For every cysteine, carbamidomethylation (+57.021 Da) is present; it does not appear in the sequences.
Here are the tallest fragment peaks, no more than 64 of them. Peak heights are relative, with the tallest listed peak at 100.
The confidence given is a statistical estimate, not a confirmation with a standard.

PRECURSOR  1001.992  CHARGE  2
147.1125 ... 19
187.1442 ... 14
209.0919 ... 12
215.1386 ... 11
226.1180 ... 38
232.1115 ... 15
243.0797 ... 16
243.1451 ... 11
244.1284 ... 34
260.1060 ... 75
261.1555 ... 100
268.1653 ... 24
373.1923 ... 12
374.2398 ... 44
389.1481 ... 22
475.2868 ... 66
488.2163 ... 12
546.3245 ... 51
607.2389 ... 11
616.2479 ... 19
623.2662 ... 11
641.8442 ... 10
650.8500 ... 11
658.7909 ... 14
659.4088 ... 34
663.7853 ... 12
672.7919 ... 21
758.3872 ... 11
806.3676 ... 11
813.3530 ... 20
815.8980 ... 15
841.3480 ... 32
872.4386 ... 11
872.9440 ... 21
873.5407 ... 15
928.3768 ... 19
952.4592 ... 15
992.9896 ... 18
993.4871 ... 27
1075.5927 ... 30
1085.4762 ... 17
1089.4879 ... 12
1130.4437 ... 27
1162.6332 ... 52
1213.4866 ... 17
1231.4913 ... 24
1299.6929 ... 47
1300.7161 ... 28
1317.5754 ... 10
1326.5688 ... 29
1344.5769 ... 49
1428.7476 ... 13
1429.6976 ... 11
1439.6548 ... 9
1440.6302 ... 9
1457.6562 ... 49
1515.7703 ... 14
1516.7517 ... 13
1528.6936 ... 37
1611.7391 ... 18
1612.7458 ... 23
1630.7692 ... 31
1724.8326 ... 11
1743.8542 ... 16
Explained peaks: y1 = 147.11; y2 = 261.16; y3 = 374.24; y4 = 475.29; y5 = 546.32; y6 = 659.41; y8 = 873.54; y10 = 1075.59; y11 = 1162.63; y12 = 1299.69; y13 = 1428.75; y14 = 1515.77; y14^2 = 758.39; y15^2 = 815.90; y16 = 1743.85; y16^2 = 872.44; y17^2 = 952.46; b2 = 260.11; b3 = 373.19; b4 = 488.22; b7 = 841.35; b8 = 928.38; b10 = 1130.44; b11 = 1231.49; b11^2 = 616.25; b12 = 1344.58; b12^2 = 672.79; b13 = 1457.66; b14 = 1528.69; y2-18 = 243.15; y2-17 = 244.13; b11-18 = 1213.49; b11-18^2 = 607.24; b12-18 = 1326.57; b12-18^2 = 663.79; b13-18 = 1439.65; b15-18 = 1611.74; b15-18^2 = 806.37; b16-18 = 1724.83; a2 = 232.11; a7 = 813.35; precursor-18^2 = 992.99; precursor-17^2 = 993.49; int TL-28 = 187.14; int TL = 215.14; int CID = 389.15; y16^2+i = 872.94; b15-18+i = 1612.75
Sequence: VCIDSEHSSDTLLATLNK
Assignment confidence: almost certain
Modified residues: only the fixed ones
Chemical formula: C83H139N23O32S
Monoisotopic mass: 2001.9677 Da
Backbone bonds with an ion: 16 of 17
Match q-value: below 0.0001
Precursor neutral mass: 2001.969 Da
Residues whose order the peaks leave open: S9-D10

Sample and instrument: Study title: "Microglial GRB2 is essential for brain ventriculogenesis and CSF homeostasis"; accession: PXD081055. Species sampled: Mus musculus. The sample: material: whole brain; genotype: microglia-specific Grb2 knockout (Cx3cr1-Cre Grb2 fl/fl); health: hydrocephalus. The sample was digested using trypsin. MS instrument: Q Exactive Plus | fragmentation: HCD.